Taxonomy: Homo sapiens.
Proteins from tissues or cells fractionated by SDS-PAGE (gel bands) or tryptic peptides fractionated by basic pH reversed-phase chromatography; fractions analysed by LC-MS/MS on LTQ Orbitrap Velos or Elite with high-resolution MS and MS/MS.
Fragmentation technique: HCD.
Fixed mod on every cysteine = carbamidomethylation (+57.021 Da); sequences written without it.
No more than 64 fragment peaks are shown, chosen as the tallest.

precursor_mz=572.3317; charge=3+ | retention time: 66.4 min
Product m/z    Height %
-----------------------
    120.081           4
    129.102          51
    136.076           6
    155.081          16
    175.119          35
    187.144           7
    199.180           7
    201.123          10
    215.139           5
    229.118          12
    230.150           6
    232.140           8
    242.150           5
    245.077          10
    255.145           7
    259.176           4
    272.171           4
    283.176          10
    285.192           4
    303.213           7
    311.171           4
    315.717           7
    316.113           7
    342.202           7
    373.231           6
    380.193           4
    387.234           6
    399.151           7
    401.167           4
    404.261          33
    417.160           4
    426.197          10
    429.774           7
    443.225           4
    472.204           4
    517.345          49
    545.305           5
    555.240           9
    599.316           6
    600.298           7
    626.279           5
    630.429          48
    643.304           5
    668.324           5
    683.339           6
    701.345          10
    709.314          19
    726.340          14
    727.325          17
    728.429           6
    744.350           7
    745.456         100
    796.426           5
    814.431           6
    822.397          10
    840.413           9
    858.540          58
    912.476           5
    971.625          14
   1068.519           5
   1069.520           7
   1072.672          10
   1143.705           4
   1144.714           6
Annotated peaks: 175.119 (y_1 +R), 303.213 (y_2 +K), 404.261 (y_3 +T), 517.345 (y_4 +L), 259.176 (y_4++), 630.429 (y_5 +I), 315.717 (y_5++), 745.456 (y_6 +D), 373.231 (y_6++), 858.540 (y_7 +I), 429.774 (y_7++), 971.625 (y_8 +I), 1072.672 (y_9 +T), 1143.705 (y_10 +A), 443.225 (b_4), 643.304 (b_6 +EA), 744.350 (b_7 +T), 387.234 (y_3-NH3), 728.429 (y_6-NH3), 311.171 (b_3-NH3), 426.197 (b_4-NH3), 555.240 (b_5-NH3), 626.279 (b_6-NH3), 726.340 (b_7-H2O), 727.325 (b_7-NH3), 840.413 (b_8-NH3), 1068.519 (b_10-NH3), 187.144 (internal TI-CO), 201.123 (internal ID-CO), 215.139 (internal TI), 229.118 (internal ID), 230.150 (internal TK), 245.077 (internal DE), 316.113 (internal DEA), 342.202 (internal IID), 401.167 (internal GVDE), 417.160 (internal DEAT)
Likeliest peptide: (carb)-KGVDEATIIDILTKR
Confidence in the match: confident, 99%
Chemical formula: C74H131N21O25
Calculated mass: 1713.9625 Da
Mass error: +6.3 ppm
Explained intensity: 70%
Cleavages seen: 11 of 14
Protein match: Annexin A1 (ANXA1, P04083)
Location: 58-72
Precursor neutral mass: 1713.973 Da